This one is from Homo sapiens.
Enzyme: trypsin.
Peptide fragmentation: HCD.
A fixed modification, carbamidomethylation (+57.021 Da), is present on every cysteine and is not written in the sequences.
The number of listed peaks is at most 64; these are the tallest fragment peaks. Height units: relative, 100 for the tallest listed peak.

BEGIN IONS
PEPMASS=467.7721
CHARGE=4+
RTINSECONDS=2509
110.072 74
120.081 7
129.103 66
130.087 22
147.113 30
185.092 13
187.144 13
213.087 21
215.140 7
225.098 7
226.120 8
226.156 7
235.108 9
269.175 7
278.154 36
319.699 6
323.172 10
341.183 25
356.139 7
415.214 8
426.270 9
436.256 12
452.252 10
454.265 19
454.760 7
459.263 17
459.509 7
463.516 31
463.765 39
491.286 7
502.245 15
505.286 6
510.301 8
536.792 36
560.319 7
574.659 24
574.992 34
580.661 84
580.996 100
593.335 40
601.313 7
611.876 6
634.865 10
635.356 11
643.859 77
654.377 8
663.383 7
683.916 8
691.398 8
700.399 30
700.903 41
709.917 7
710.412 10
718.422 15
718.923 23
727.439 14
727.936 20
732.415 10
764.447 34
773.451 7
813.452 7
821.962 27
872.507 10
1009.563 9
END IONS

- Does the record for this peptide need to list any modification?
  Negative.

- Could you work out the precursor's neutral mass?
  Multiplying (m/z − 1.00728) by 4 gives a neutral mass of 1867.059 Da.

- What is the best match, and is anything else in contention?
  KPDKLTILRMAVSHMK, probability 99%

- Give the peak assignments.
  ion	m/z
imm H	110.07
y1-H2O	129.10
y1-NH3	130.09
y1	147.11
internal-PD-CO	185.09
internal-LT-CO	187.14
internal-PD	213.09
internal-LT	215.14
internal-SH	225.10
b2	226.16
y2	278.15
b3-H2O	323.17
b3	341.18
internal-SHM	356.14
y3	415.21
b4-NH3	452.25
internal-PDKL	454.27
precursor-NH3++++	463.52
precursor-NH3++++ isotope	463.77
y4	502.25
y9++	536.79
b15+++	574.66
b15+++ isotope	574.99
y15+++	580.66
y15+++ isotope	581.00
y10++	593.34
y5	601.31
y11++	643.86
b12++	683.92
y12-H2O++	691.40
y12++	700.40
y12++ isotope	700.90
b13-H2O++	718.42
b13-NH3++	718.92
b13++	727.44
b13++ isotope	727.94
y13++	764.45
y14-NH3++	813.45
y14++	821.96

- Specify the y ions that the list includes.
  y1, y2, y3, y4, y5, y9, y10, y11, y12, y13, y14 and y15.